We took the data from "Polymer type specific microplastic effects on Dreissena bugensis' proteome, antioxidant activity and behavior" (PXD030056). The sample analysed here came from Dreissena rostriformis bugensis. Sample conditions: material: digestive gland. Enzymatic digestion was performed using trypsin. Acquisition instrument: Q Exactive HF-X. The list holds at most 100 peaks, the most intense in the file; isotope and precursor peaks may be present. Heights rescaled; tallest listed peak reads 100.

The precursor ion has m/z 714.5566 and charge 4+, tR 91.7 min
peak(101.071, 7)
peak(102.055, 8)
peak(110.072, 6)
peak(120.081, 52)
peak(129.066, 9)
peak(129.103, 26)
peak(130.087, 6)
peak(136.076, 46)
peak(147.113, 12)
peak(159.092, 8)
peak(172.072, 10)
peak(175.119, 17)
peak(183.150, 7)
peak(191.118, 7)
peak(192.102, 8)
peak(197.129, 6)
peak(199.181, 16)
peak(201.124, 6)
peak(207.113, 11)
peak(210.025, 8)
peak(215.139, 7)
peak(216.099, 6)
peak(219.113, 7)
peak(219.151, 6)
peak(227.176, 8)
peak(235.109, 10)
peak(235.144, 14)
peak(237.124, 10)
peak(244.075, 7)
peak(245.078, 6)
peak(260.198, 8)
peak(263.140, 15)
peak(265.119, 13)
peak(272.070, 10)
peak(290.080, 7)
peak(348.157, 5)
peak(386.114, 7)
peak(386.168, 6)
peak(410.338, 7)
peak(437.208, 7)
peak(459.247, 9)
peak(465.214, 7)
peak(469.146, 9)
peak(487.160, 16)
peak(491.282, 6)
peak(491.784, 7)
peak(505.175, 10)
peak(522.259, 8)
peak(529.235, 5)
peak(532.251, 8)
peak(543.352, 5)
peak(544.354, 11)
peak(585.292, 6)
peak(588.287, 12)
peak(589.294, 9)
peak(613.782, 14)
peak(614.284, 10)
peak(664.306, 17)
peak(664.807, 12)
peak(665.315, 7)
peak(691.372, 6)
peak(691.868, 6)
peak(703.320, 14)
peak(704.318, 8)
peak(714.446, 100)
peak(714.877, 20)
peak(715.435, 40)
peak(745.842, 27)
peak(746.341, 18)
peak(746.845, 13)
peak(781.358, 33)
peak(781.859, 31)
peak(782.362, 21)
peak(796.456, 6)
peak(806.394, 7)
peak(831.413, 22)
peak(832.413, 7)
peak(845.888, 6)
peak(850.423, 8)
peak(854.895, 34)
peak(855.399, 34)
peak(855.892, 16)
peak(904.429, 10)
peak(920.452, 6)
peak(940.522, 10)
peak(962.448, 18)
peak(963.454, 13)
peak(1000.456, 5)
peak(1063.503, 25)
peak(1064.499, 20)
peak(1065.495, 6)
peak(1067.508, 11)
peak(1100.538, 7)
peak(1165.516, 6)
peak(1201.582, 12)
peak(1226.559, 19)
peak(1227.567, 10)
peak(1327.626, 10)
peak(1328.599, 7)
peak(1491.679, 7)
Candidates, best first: unassigned